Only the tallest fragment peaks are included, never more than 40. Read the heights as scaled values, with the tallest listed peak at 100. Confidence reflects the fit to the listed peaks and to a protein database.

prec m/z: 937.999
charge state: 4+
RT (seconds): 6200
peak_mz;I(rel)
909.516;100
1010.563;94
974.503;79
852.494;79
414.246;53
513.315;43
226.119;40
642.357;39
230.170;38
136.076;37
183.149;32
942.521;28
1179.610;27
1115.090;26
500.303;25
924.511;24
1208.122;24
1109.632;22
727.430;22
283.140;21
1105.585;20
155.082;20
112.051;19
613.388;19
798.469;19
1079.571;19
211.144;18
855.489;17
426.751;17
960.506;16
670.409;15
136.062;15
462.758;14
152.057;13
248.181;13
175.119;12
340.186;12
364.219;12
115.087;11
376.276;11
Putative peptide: (tmt)-GVNIGGAGSYIY(ph)EK(tmt)PLAEGPQVTGPIEVPAAR (confidence 95%)
Intensity explained: 89%; From protein: Cysteine-rich protein 2 (CRIP2, P52943); Organism: Homo sapiens
Assigned peaks: 175.119 is y1; 414.246 is y4; 513.315 is y5; 642.357 is y6; 852.494 is y8; 426.751 is y8++; 909.516 is y9; 1010.563 is y10; 1109.632 is y11; 500.303 is b3; 613.388 is b4; 670.409 is b5; 727.430 is b6; 798.469 is b7; 855.489 is b8; 942.521 is b9; 1105.585 is b10; 974.503 is b14++; 1079.571 is b16++; 1115.090 is b17++; 1179.610 is b18++; 1208.122 is b19++; 924.511 is b9-H2O; 155.082 is int GP; 183.149 is int PL-CO; 211.144 is int PL; 226.119 is int PQ; 283.140 is int GPQ; 340.186 is int PIE; 136.076 is Imm-Y; 230.170 is intact tag

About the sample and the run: Organism(s): Homo sapiens. The sample: strain: patient-derived xenograft line GBM22; material: glioblastoma xenograft tumour tissue; health: glioblastoma; method: TMT6plex labelling. Cleavage enzyme: trypsin. Dissociation method: HCD.